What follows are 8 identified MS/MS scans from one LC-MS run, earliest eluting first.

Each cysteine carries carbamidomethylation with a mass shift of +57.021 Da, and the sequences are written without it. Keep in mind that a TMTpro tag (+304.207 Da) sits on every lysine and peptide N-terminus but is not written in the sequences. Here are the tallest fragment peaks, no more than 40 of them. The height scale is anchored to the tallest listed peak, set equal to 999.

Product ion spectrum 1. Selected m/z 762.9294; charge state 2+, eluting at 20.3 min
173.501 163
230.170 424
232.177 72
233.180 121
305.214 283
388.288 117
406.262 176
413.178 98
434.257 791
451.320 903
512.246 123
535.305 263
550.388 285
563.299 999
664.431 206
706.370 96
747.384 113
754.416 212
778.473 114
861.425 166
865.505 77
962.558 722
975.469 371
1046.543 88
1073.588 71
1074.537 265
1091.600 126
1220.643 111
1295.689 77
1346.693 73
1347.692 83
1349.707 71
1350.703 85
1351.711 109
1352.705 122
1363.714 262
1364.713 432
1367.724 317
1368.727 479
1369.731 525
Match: EEPSNNVK
How sure: secure, 99%
Chemical formula: C53[13C]14H111N13[15N]4O22
Precursor error: +0.1 ppm
Matched intensity: 63%
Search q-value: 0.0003
Protein: Importin subunit beta-1 (Kpnb1, P52296)
Protein's organism: Rattus norvegicus
Explained peaks: b2 (563.299) | y1 (451.320) | b1 (434.257) | y6 (962.558) | b6 (975.469) | y2 (550.388) | intact tag (305.214) | b7 (1074.537) | a2 (535.305) | parent-NH3 2+ (754.416) | y3 (664.431) | a1 (406.262) | b5 (861.425) | y7 (1091.600) | int. PSNNV (512.246) | y4 (778.473) | b4 (747.384) | int. PSNN (413.178) | a7 (1046.543) | y5 (865.505) | y7-H2O (1073.588)

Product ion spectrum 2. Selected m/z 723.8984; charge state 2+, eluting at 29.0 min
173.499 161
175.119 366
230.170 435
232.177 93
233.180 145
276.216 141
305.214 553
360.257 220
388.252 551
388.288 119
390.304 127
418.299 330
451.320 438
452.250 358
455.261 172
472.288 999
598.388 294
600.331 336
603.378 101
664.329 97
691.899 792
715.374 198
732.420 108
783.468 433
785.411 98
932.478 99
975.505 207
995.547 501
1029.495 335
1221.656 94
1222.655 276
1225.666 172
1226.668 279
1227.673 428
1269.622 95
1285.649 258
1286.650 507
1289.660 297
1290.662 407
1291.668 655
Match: IGQENEPSIR
How sure: secure, 99%
Chemical formula: C55[13C]7H104N16[15N]2O21
Precursor error: +1.6 ppm
Matched intensity: 28%
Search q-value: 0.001
Protein: Alpha/beta-tubulin-N-acetyltransferase 9 (Nat9, F7FH79)
Protein's organism: Rattus norvegicus
Explained peaks: y4 (472.288) | intact tag (305.214) | y1 (175.119) | y9 (1029.495) | b1 (418.299) | b6 (975.505) | y6 (715.374) | y4-NH3 (455.261) | a1 (390.304) | b4 (732.420) | b3 (603.378)

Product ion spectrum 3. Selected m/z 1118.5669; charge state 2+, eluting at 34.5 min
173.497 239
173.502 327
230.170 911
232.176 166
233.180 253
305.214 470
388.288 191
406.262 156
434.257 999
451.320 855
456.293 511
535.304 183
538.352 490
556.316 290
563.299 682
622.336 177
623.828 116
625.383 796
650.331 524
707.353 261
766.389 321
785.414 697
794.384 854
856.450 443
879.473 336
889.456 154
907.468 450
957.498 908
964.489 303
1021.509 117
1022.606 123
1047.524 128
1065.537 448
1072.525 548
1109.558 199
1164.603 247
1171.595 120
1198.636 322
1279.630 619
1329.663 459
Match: EESGSLGTVDTACSSK
How sure: secure, 99%
Chemical formula: C79[13C]14H156N20[15N]4O36S
Precursor error: +0.3 ppm
Matched intensity: 78%
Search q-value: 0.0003
Protein: G protein-regulated inducer of neurite outgrowth 1 (Gprin1, A0A8I6AJM0)
Protein's organism: Rattus norvegicus
Explained peaks: b1 (434.257) | y6 (957.498) | y1 (451.320) | b5 (794.384) | y3 (625.383) | y4 (785.414) | b2 (563.299) | b10 (1279.630) | y7 (1072.525) | b3 (650.331) | y2 (538.352) | intact tag (305.214) | y10 (1329.663) | b6 (907.468) | b8 (1065.537) | y5 (856.450) | a6 (879.473) | a5 (766.389) | b7 (964.489) | b4 (707.353) | b9 (1164.603) | parent-H2O 2+ (1109.558) | a2 (535.304) | a3 (622.336) | a1 (406.262) | b6-H2O (889.456) | b8-H2O (1047.524) | y8 (1171.595)

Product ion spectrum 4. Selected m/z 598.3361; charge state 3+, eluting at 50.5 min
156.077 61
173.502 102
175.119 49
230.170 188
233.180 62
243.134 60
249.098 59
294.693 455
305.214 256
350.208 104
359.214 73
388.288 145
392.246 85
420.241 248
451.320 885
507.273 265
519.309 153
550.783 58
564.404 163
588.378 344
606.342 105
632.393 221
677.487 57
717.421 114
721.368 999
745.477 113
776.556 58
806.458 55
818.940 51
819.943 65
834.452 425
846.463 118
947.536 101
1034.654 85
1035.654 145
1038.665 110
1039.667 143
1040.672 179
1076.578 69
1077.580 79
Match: SDVDLLEEHK
How sure: secure, 99%
Chemical formula: C66[13C]14H131N15[15N]4O26
Precursor error: +0.1 ppm
Matched intensity: 65%
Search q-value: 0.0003
Explained peaks: b4 (721.368) | y1 (451.320) | y2 2+ (294.693) | b5 (834.452) | y2 (588.378) | b2 (507.273) | intact tag (305.214) | y4 (846.463) | y3 (717.421) | b3 (606.342) | y3-H2O 2+ (350.208) | b6 (947.536) | b1 (392.246) | b7 iso1 (1077.580) | y3 2+ (359.214) | b7 (1076.578) | int. LE (243.134) | a5 (806.458)

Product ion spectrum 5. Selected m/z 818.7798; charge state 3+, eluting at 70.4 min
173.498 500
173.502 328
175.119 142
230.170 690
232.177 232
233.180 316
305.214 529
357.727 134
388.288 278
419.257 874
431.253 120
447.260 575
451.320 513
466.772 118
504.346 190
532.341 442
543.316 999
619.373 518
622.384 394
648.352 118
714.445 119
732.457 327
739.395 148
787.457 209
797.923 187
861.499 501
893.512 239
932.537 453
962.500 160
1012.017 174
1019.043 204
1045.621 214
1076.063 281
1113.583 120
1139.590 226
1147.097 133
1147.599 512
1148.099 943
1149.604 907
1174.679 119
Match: NLSLEAIQLCDRDGNK
How sure: secure, 99%
Chemical formula: C91[13C]14H178N26[15N]4O34S
Precursor error: -0.7 ppm
Matched intensity: 42%
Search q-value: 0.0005
Protein: Phytanoyl-CoA hydroxylase-interacting protein-like (Phyhipl, Q6AYN4)
Protein's organism: Rattus norvegicus
Explained peaks: b1 (419.257) | y5 2+ (447.260) | intact tag (305.214) | b3 (619.373) | y1 (451.320) | b5 (861.499) | b6 (932.537) | b2 (532.341) | y3 (622.384) | b4 (732.457) | y5 (893.512) | b7 (1045.621) | a2 (504.346) | b4-H2O (714.445)

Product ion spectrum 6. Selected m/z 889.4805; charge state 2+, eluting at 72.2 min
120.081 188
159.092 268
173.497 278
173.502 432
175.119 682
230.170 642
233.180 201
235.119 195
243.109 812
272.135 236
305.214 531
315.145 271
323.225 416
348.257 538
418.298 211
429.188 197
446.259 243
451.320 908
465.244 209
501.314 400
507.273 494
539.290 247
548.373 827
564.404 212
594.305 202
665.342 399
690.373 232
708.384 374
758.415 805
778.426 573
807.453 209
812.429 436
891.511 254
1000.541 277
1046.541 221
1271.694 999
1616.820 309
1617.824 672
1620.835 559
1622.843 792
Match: SDSALLEGAELVNR
How sure: secure, 99%
Chemical formula: C69[13C]7H129N19[15N]2O27
Precursor error: -4.4 ppm
Matched intensity: 35%
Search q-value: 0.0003
Protein: Huntingtin (Htt, P51111)
Protein's organism: Rattus norvegicus
Explained peaks: y12 (1271.694) | y7 (758.415) | y1 (175.119) | b5 (778.426) | intact tag (305.214) | b2 (507.273) | y4 (501.314) | b4 (665.342) | y9 (1000.541) | b6 (891.511) | y2-NH3 (272.135) | b3 (594.305)

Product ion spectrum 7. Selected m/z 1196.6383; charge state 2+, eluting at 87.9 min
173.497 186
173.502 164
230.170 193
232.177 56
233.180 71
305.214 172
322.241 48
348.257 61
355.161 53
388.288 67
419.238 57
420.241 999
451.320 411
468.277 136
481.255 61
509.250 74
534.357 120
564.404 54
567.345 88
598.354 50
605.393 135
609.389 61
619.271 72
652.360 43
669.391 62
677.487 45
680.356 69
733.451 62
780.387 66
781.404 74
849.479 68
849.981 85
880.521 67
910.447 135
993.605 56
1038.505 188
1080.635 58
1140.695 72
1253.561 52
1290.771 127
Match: DPYTEQPISLFQAM[Oxidation]K
How sure: secure, 99%
Chemical formula: C96[13C]14H172N20[15N]4O32S
Precursor error: -0.9 ppm
Matched intensity: 63%
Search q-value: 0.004
Protein: Plectin (Plec, P30427)
Protein's organism: Rattus norvegicus
Explained peaks: b1 (420.241) | y1 (451.320) | b6 (1038.505) | intact tag (305.214) | b5 (910.447) | y3-CH4SO (605.393) | y9-CH4SO (1290.771) | y2-CH4SO (534.357) | b4 (781.404) | int. PYTEQ (619.271) | b3 (680.356) | y5-CH4SO (880.521) | y4-CH4SO (733.451) | y3 (669.391) | y7-CH4SO (1080.635) | y6-CH4SO (993.605) | int. EQP (355.161) | y2 (598.354) | a3 (652.360)

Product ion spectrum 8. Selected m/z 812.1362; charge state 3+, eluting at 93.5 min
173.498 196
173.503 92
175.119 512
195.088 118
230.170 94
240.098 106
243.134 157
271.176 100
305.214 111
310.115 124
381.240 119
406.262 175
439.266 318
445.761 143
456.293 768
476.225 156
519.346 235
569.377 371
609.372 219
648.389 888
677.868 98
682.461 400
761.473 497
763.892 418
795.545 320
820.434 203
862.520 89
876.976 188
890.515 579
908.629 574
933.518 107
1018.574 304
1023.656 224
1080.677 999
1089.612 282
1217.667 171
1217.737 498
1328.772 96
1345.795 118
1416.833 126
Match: TLELEQAQHGDLLLLPALR
How sure: secure, 99%
Chemical formula: C103[13C]7H185N27[15N]2O32
Precursor error: -2.0 ppm
Matched intensity: 92%
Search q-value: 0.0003
Protein: Hexosyltransferase (B3galt6, D3ZQC1)
Protein's organism: Rattus norvegicus
Explained peaks: y10 (1080.677) | b3 (648.389) | y4 (456.293) | b5 (890.515) | y8 (908.629) | y1 (175.119) | y11 (1217.737) | b4 (761.473) | b11 2+ (763.892) | y6 (682.461) | y5 (569.377) | y7 (795.545) | y4-NH3 (439.266) | b6 (1018.574) | b7 (1089.612) | b2 (519.346) | y9 (1023.656) | y11 2+ (609.372) | b12 2+ (820.434) | b13 2+ (876.976) | b1 (406.262) | b8 (1217.667) | int. LE (243.134) | y13 (1416.833) | int. HGD (310.115) | y12 (1345.795) | int. HG (195.088) | intact tag (305.214) | b14 2+ (933.518) | y2-NH3 (271.176) | b9 2+ (677.868) | y12-NH3 (1328.772) | a5 (862.520)

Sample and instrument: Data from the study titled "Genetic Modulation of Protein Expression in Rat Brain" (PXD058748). Source species: Rattus norvegicus. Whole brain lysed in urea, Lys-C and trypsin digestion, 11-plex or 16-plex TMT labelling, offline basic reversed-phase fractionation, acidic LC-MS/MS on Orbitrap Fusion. Sample details: material: whole brain. Proteins were proteolysed with trypsin. Measured on Orbitrap Fusion (HCD).